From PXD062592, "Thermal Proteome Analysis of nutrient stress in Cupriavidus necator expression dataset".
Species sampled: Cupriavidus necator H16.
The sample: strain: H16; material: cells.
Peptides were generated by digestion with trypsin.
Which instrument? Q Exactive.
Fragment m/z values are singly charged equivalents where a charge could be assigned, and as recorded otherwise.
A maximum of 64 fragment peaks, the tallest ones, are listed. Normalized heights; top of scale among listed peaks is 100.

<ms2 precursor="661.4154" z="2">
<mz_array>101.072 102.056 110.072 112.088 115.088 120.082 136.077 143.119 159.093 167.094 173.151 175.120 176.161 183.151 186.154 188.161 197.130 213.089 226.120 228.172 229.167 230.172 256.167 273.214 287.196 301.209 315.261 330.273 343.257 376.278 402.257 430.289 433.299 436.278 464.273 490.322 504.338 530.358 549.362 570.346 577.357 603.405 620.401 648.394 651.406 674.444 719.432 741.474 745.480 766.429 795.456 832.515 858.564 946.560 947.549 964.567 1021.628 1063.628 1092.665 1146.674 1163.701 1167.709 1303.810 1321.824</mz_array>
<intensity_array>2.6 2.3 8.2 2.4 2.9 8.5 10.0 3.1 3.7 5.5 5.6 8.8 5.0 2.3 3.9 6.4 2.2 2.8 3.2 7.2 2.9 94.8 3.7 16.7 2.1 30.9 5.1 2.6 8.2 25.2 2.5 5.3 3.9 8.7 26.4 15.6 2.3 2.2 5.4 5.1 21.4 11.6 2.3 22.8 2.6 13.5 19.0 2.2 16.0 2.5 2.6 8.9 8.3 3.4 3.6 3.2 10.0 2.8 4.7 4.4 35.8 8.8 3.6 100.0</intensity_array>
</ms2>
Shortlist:
  [TMT6plex]-AYLAALNK[TMT6plex] [confident]
Precursor mass error: -0.7 ppm | Taxon: Cupriavidus necator | Order taken from the database: none
Fragment matches:
mz,ion
136.077,imm Y
230.172,cleaved tag
256.167,int(LAA)
273.214,a(1)
301.209,b(1)
376.278,y(1)
436.278,a(2)
464.273,b(2)
490.322,y(2)
549.362,a(3)
577.357,b(3)
603.405,y(3)
620.401,a(4)
648.394,b(4)
674.444,y(4)
719.432,b(5)
745.480,y(5)
832.515,b(6)
858.564,y(6)
946.560,b(7)
1021.628,y(7)
1321.824,precursor